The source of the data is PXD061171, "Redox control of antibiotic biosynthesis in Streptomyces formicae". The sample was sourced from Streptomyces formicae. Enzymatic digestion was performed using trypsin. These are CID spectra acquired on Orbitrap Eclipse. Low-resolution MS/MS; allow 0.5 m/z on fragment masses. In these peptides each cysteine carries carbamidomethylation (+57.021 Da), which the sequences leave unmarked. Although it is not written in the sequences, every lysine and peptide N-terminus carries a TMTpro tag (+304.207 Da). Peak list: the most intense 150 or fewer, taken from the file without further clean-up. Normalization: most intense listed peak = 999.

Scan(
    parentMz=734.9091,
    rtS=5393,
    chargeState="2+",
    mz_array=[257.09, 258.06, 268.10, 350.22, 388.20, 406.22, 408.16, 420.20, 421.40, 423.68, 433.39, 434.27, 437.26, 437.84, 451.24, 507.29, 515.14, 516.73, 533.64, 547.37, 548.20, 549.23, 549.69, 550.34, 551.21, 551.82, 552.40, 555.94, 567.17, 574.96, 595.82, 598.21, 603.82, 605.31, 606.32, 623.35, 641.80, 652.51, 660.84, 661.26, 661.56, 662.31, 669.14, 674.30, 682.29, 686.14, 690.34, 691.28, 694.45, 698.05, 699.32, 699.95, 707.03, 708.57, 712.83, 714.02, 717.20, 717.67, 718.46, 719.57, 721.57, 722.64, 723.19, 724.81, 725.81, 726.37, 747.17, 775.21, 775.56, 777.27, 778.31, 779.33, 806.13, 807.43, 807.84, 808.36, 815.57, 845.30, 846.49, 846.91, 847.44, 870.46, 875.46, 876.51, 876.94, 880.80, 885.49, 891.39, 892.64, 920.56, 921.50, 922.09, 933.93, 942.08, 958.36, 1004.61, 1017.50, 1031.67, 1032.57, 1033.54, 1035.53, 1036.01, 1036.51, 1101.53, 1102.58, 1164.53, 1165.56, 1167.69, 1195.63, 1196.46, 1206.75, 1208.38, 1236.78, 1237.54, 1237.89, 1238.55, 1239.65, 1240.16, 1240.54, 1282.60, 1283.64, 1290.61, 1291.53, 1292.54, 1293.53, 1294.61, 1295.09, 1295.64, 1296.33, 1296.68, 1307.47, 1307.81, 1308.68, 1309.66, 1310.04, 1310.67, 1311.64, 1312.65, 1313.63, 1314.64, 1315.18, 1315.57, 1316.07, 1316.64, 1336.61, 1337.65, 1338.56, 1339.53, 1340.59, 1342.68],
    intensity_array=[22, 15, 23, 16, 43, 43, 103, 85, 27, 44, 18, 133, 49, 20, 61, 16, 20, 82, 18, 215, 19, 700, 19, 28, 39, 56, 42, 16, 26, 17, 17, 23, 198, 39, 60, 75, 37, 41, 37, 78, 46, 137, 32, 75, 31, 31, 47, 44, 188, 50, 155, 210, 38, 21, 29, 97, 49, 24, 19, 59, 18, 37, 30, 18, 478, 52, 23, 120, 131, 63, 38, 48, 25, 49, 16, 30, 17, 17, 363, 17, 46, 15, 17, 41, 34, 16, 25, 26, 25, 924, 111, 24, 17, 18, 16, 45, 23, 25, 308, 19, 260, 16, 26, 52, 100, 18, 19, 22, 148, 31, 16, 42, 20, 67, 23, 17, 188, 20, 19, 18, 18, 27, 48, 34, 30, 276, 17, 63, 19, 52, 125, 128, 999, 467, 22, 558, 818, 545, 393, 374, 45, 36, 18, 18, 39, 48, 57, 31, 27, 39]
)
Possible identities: {"EDLIAWYVR": "high"}
Molecular formula: C63[13C]7H106N14[15N]2O18; Calculated monoisotopic mass: 1467.8047 Da; Matched intensity: 33%; Bonds covered: 8 of 8; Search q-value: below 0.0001; Protein match: N-acetyltransferase domain-containing protein (KY5_0935c, A0A291Q360); Protein positions: 138-146; Species: Streptomyces formicae; Precursor neutral mass: 1467.804 Da; Order taken from the database: none
Fragment assignments: {"406.22": "a1", "420.20": "y3-NH3", "434.27": "b1", "437.26": "y3", "549.23": "b2", "606.32": "y4-NH3", "623.35": "y4", "662.31": "b3", "694.45": "y5", "725.81": "parent-H2O++", "775.56": "b4", "807.43": "y6", "846.49": "b5", "920.56": "y7", "921.50": "y7 isotope", "1004.61": "a6", "1017.50": "y8-H2O", "1032.57": "b6", "1033.54": "b6 isotope", "1035.53": "y8", "1195.63": "b7", "1196.46": "b7 isotope", "1294.61": "b8"}